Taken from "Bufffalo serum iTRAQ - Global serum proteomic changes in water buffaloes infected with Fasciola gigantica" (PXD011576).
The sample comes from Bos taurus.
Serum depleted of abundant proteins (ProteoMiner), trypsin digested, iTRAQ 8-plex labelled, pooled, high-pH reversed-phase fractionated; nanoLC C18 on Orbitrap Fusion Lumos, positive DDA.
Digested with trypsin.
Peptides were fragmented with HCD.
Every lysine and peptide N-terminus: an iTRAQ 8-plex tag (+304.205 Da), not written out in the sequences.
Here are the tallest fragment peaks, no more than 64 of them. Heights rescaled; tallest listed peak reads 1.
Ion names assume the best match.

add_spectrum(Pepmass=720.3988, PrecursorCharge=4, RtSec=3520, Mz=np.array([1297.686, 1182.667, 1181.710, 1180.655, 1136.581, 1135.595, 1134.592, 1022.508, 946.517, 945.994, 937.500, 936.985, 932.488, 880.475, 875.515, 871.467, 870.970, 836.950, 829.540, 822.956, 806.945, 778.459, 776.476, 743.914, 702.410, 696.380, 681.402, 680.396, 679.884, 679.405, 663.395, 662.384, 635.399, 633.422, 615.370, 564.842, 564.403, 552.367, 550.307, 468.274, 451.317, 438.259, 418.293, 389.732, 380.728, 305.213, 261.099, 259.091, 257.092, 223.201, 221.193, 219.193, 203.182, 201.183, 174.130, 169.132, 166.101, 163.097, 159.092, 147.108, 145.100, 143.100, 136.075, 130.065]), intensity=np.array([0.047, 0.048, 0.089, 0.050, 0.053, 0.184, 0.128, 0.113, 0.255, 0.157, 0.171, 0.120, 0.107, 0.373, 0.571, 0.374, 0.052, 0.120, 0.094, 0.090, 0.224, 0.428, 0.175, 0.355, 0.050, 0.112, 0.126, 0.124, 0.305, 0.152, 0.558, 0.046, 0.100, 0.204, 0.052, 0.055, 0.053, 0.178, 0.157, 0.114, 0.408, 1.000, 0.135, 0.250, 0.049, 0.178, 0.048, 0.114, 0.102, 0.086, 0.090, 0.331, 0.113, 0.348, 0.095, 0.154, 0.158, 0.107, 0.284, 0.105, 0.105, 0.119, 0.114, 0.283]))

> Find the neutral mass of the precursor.
2877.566 Da. Working: subtract the proton mass 1.00728 from the m/z, then multiply by 4.

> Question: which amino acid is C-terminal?
Lysine, i.e. K.

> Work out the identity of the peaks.
y1 +K = 451.317, y2 +T = 552.367, y3 +E = 681.402, y4 +P = 778.459, y4^2 = 389.732, y5 +P = 875.515, y5^2 = 438.259, b1 +Y = 468.274, b3 +LD = 696.380, b4^2 +K = 564.842, b5^2 +T = 615.370, b6^2 +E = 679.884, b7^2 +Q = 743.914, b8^2 +W = 836.950, b9^2 +S = 880.475, b10^2 +M = 945.994, y3-18 = 663.395, y4-18^2 = 380.728, b9-18^2 = 871.467, b10-18^2 = 936.985, b10-17^2 = 937.500, immonium Y = 136.075, immonium W = 159.092, whole tag = 305.213

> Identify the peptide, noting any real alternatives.
YLDKTEQWSMLPPETK (99%)